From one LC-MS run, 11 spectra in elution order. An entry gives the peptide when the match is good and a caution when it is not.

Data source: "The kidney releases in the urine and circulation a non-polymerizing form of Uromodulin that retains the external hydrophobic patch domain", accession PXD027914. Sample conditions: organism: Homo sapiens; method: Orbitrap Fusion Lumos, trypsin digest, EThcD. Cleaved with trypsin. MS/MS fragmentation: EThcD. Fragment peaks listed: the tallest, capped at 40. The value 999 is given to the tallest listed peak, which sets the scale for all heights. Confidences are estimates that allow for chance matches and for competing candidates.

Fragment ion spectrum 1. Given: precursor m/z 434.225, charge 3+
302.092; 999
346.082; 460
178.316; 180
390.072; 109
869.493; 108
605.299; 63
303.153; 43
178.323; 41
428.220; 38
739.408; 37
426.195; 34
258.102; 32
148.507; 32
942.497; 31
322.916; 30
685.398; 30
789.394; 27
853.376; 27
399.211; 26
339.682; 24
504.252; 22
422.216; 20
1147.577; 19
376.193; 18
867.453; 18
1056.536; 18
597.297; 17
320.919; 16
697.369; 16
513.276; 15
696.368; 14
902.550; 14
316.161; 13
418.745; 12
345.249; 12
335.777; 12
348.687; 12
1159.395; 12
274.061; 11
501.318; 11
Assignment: HGITSTVTQNSR, probability 0.90
Explained intensity: 15% | Measured neutral mass: 1299.653 Da | Order not fixed by the main ion series: G2-S5, S11-R12
Assignments:
ion	m/z
y(3)	376.193
y(4)	504.252
y(5)	605.299
y(5)^2	303.153
z(7)	789.394
z(11)	1147.577
b(6)	597.297
b(7)	696.368
b(7)^2	348.687
b(8)^2	399.211
c(5)	513.276
c(9)	942.497
c(10)	1056.536
b(7)-18^2	339.682
p-18^3	428.220

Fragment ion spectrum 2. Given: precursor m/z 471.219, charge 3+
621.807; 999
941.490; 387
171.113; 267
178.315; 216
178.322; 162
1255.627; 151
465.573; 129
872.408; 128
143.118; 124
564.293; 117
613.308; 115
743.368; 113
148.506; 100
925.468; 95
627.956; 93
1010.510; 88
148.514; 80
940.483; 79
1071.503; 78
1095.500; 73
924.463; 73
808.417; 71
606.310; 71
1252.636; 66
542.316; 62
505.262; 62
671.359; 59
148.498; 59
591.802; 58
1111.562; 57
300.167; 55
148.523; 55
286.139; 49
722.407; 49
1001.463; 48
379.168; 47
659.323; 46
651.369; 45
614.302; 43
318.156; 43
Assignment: HYAMFSQEDKR, probability 0.60
Measured neutral mass: 1410.635 Da
Assignments:
ion	m/z
z(5)	659.323
z(9)	1095.500
c(2)	318.156

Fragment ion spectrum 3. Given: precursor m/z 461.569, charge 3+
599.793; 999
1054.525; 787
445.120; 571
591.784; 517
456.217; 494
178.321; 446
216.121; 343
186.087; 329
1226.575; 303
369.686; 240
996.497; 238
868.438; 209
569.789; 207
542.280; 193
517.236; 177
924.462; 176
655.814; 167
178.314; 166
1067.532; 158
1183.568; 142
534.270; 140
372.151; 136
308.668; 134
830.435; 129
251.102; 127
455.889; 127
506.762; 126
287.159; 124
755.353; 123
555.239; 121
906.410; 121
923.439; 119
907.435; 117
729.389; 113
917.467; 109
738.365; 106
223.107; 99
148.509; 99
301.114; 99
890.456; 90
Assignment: GQDAAGIVTSHNGR, probability 0.85
Explained intensity: 25% | Measured neutral mass: 1381.685 Da | Order not fixed by the main ion series: G1-Q2, A5-G6, I7-V8, G13-R14
Assignments:
ion	m/z
z(2)	216.121
b(2)	186.087
b(3)	301.114
b(4)	372.151
c(6)	517.236
c(8)	729.389
c(9)	830.435
c(10)	917.467
c(11)	1054.525
p-17^3	455.889

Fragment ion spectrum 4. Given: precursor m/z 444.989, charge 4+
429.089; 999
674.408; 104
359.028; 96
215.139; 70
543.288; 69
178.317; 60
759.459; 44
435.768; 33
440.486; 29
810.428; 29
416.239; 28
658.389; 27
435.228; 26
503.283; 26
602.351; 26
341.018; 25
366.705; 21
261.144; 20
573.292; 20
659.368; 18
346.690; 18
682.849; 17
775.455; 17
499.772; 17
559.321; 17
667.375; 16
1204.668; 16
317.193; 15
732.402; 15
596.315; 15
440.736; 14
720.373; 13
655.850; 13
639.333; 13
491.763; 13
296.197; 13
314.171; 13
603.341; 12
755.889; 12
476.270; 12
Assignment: LHAEQLSSLHGSSLAAR, probability 0.90
Explained intensity: 14% | Measured neutral mass: 1775.927 Da | Order not fixed by the main ion series: L1-H2, S8-S12
Assignments:
ion	m/z
y(3)	317.193
y(10)^2	499.772
y(11)^2	543.288
z(10)^2	491.763
z(13)^2	655.850
z(14)^2	720.373
z(15)^2	755.889
b(6)^2	346.690
c(5)	596.315
c(12)^2	639.333
c(13)^2	682.849
c(16)^2	810.428
p-18^4	440.486
p-17^4	440.736

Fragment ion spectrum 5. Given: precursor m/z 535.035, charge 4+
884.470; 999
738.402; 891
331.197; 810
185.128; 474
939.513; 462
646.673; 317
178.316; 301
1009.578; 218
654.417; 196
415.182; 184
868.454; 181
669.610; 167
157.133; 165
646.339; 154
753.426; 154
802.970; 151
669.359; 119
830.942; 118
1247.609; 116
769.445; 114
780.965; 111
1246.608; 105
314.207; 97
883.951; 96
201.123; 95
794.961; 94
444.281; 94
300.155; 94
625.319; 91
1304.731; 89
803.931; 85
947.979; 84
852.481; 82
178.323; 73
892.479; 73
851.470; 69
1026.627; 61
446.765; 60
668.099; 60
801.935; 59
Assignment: SIIGC(+57.02)PSATGVADRINHQIK, probability 0.90
Explained intensity: 15% | Measured neutral mass: 2136.111 Da | Order not fixed by the main ion series: S1-I2, P6-D13, R14-Q18, I19-K20
Assignments:
ion	m/z
y(15)^2	803.931
y(16)^2	883.951
y(18)^3	646.339
z(7)^2	446.765
b(2)	201.123
b(3)	314.207
c(13)	1246.608
c(18)^2	947.979
y(18)^3 M+1	646.673
c(13) M+1	1247.609
Looks chimeric with: AIDDPLLPSK/2 at m/z 534.80, with b(2) 185.128, b(3) 300.155, y(3) 331.197, b(4) 415.182, y(4) 444.281, b(6) 625.319, y(6) 654.417, b(7) 738.402, y(7) 769.445, y(8) 884.470

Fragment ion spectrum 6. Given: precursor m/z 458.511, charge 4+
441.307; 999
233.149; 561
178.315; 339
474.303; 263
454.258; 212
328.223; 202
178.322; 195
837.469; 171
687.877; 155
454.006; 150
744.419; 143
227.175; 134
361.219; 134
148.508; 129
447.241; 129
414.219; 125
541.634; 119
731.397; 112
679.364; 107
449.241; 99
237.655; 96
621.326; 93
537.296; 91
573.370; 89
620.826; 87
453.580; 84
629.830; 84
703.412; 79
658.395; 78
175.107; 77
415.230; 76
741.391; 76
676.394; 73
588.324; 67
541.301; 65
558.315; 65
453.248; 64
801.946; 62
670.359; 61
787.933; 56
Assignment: RGYSIHTLQTTVLSVR, probability 0.99
Explained intensity: 40% | Measured neutral mass: 1830.015 Da | Order not fixed by the main ion series: R1-S4, I5-H6, T7-Q9
Assignments:
ion	m/z
y(3)	361.219
y(4)	474.303
y(4)^2	237.655
y(5)	573.370
z(6)	658.395
z(12)^2	676.394
b(11)^2	629.830
b(12)^2	679.364
b(12)^3	453.248
c(6)	731.397
c(9)^2	537.296
c(12)^2	687.877
c(13)^2	744.419
c(14)^2	787.933
c(15)^2	837.469
b(11)-18^2	620.826
b(12)-18^2	670.359
p-18^4	454.006
b(12)^3 M+1	453.580
p-18^4 M+1	454.258
b(11)-18^2 M+1	621.326

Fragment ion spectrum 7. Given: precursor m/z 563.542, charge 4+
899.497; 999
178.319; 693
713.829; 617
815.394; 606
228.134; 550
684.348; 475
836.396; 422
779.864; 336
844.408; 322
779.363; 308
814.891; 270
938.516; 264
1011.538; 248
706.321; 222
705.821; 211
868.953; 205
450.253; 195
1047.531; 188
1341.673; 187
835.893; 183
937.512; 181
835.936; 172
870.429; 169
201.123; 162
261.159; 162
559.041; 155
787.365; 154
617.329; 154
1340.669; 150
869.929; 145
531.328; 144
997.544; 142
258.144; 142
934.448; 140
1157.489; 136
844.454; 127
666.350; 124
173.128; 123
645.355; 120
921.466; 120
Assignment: SISDPKFETGTVDTDKELLR, probability 0.90
Explained intensity: 18% | Measured neutral mass: 2250.139 Da | Order not fixed by the main ion series: S1-I2, S3-K6, F7-E8, T9-K16
Assignments:
ion	m/z
y(18)^3	684.348
z(12)^2	666.350
b(2)	201.123
c(6)	645.355
c(8)	921.466
c(16)^2	869.929
c(17)^2	934.448
c(19)^2	1047.531
a(2)	173.128
p-18^4	559.041
c(16)^2 M+1	870.429

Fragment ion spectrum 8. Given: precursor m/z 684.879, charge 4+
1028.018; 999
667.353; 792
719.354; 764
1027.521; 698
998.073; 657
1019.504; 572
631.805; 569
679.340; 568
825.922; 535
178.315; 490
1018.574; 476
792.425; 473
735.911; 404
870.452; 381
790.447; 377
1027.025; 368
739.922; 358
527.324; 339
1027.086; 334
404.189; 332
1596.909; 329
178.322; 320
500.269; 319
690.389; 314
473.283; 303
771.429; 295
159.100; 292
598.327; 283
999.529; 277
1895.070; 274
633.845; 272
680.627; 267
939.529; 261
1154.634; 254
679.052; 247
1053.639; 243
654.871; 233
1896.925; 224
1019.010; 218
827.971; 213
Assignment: KNPQVLDTWLAGVTTVDGKPGLEAVK, probability 0.60
Measured neutral mass: 2735.487 Da
Assignments:
ion	m/z
y(15)^2	735.911
y(16)^2	771.429
y(17)^2	827.971
b(10)^2	598.327
b(11)^2	633.845
c(22)^2	1154.634
p-17^4	680.627

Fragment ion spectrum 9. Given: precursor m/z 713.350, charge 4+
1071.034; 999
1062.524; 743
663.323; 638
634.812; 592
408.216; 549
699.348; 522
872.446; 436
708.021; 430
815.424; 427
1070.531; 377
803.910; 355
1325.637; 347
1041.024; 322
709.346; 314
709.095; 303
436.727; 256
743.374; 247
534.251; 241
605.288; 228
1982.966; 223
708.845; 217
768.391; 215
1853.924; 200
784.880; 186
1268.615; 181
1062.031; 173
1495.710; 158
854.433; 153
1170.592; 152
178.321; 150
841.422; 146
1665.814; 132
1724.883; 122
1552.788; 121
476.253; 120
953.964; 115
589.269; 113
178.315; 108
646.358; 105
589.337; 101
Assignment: ELVDYHNFM(+15.99)LVGYYKEPAIEFEK, probability 0.60
Measured neutral mass: 2849.371 Da
Assignments:
ion	m/z
y(11)^2	708.845
y(4)-18	534.251
y(7)-18	815.424
y(7)-18^2	408.216
p-17^4	709.095
p-17^4 M+1	709.346
Looks chimeric with: IMDVLGNPIDEAGPIATEER/3 at m/z 714.02, with y(5) 605.288, b(7) 743.374, y(8) 872.446, b(12) 1268.615, b(13) 1325.637

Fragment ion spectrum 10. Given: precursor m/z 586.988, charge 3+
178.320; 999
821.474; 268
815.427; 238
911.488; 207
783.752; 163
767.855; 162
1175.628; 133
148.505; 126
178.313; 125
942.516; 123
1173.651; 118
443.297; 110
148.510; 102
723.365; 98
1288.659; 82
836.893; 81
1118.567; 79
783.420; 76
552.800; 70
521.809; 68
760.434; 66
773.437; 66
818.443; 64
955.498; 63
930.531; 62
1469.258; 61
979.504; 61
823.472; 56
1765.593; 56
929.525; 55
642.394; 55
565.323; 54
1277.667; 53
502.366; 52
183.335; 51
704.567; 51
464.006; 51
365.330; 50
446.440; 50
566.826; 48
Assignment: LALQM(+15.99)IDHYLGDILK, probability 0.99
Explained intensity: 26% | Measured neutral mass: 1757.942 Da | Order not fixed by the main ion series: L1-L3, M5-D7, L10-G11, D12-L14
Assignments:
ion	m/z
y(7)	821.474
z(6)	642.394
z(8)	942.516
z(12)^2	723.365
c(4)	443.297
c(7)	818.443
c(8)	955.498
c(9)	1118.567
c(11)	1288.659
c(14)^2	815.427

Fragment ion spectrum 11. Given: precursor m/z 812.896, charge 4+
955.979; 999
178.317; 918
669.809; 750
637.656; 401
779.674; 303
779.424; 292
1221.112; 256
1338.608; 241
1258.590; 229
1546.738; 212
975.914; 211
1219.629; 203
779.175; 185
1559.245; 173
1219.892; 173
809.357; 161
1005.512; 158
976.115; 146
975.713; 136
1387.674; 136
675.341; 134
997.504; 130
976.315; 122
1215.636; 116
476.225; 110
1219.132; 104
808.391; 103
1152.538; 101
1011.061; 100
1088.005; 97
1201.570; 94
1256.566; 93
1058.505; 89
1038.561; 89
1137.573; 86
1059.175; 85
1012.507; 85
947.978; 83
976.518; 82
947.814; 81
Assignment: WGQSAFDNFSVVPPGTGIC(+57.02)HQVNLEYLGR, probability 0.90
Explained intensity: 40% | Measured neutral mass: 3247.555 Da | Order not fixed by the main ion series: W1-S4, A5-D7, N8-V11, P13-H20, Q21-V22, L24-R29
Assignments:
ion	m/z
y(17)^2	955.979
y(17)^3	637.656
y(18)^2	1005.512
z(17)^2	947.978
z(18)^2	997.504
z(22)^2	1221.112
z(25)^2	1387.674
b(12)	1338.608
c(4)	476.225
c(7)	809.357
c(11)	1256.566
c(20)^2	1088.005
c(22)^2	1201.570
c(23)^2	1258.590
p-18^4	808.391